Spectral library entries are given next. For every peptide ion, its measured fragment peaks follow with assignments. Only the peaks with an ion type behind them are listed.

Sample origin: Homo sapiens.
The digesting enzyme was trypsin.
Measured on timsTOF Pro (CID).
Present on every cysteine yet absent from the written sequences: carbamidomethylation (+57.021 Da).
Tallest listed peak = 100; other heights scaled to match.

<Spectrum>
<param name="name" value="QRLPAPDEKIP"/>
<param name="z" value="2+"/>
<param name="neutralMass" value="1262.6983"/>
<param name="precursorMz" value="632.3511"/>
<mz>371.225 470.223 509.277 509.770 549.305 565.813 566.318 566.335 583.302 623.345 698.371 778.412 890.434 907.459 1035.550 1148.632 1263.698</mz>
<intensity>3 5 4 3 2 6 8 12 2 6 1 12 4 18 37 100 76</intensity>
<ion>"int EKI" "int PDEK" "b9-H2O^2" "b9-NH3^2" "b5-NH3" "b10-H2O^2" "b10-H2O^2 13C" "b5" "y5-H2O" "parent-H2O^2" "y6" "b7" "b8-NH3" "b8" "b9" "b10" "parent"</ion>
</Spectrum>
Posterior probability: 99%

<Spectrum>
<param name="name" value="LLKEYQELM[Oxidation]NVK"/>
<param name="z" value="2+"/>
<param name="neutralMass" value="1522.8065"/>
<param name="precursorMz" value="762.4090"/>
<mz>484.308 647.374 705.869 753.397 775.436 877.440 1040.504 1169.545 1297.633 1523.805</mz>
<intensity>3 2 3 2 2 1 2 2 9 100</intensity>
<ion>"b4" "b5" "y11^2" "parent-H2O^2" "b6" "y7" "y8" "y9" "y10" "parent"</ion>
</Spectrum>
Posterior probability: 99%